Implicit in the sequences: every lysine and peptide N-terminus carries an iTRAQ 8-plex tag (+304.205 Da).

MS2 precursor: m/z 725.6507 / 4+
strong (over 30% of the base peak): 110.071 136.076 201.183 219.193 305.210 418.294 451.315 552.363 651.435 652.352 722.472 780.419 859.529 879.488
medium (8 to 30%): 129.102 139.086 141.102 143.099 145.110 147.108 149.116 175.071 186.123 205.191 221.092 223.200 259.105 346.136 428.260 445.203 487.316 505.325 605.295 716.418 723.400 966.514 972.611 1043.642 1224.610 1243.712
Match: ISM[Oxidation]AGVSSGNVGYLAEAIHAVTK, near certain
Mods: oxidation on M3
Calculated mass: 2898.5735 Da
Mass error: +0.1 ppm
Matched intensity: 69%
Bond coverage: 16 of 22
Organism: Acanthochromis polyacanthus
Observed mass: 2898.574 Da
Explained peaks:
418.29 → b1
780.42 → b5
859.53 → y5
879.49 → b6
552.36 → y2
722.47 → y4
451.32 → y1
651.44 → y3
652.35 → b3
136.08 → Y immonium
110.07 → H immonium
305.21 → cleaved tag
346.14 → int(SSGN)
487.32 → b2-H2O
972.61 → y6
723.40 → b4
716.42 → b5-CH4SO
505.33 → b2
966.51 → b7
1043.64 → y7
1243.71 → y9
175.07 → int(SS)
1224.61 → b10
221.09 → int(GY)

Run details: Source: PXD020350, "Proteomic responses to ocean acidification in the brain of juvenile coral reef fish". This sample is of Acanthochromis polyacanthus origin. Experimental condition: material: whole brain; time: juvenile, 5 weeks old; extract: protein, tryptic peptides, SCX fractionated; mixed channels: control and elevated CO2 (short-term, long-term, inter-generational) for sensitive and tolerant parental phenotypes. Digestion enzyme: trypsin. Data acquired on Q Exactive HF.